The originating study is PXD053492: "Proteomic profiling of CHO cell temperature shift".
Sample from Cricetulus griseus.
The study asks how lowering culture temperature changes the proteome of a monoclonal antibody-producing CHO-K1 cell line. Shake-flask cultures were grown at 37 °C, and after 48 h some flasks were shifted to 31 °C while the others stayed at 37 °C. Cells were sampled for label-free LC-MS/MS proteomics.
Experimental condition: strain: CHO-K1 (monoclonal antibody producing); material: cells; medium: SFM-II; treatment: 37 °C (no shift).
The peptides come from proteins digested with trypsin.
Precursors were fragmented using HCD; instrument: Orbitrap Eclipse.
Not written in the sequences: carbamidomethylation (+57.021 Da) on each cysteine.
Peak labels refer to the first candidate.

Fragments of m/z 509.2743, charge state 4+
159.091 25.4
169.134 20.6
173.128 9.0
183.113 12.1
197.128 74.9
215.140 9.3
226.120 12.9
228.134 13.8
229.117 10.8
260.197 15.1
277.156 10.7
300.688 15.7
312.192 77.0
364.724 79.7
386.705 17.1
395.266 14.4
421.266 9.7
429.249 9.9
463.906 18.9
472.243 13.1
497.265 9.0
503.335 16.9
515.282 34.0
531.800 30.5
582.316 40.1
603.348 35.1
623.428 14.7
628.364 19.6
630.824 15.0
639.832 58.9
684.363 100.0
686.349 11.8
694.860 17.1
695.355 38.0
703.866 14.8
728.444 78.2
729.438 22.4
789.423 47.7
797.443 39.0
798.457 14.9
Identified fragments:
y2+ +LK 260.197
y5+ +HLL 623.428
y9++ 531.800
y10++ +T 582.316
y11++ +D 639.832
y12++ +Q 703.866
b5+ 515.282
b6+ +L 628.364
y7-NH3++ 429.249
y11-H2O++ 630.824
y12-H2O++ 694.860
y12-NH3++ 695.355
b2-NH3+ 183.113
b5-H2O+ 497.265
Match: AKLDSLQDTGMNHHLLLK
Match probability: 0.90
Formula: C88H148N26O27S; Share of listed intensity explained: 29%; Backbone bonds with an ion: 7 of 17; Neutral mass: 2033.068 Da; Order not fixed by the main ion series: A1-S5, G10-H13, H14-L16, L17-K18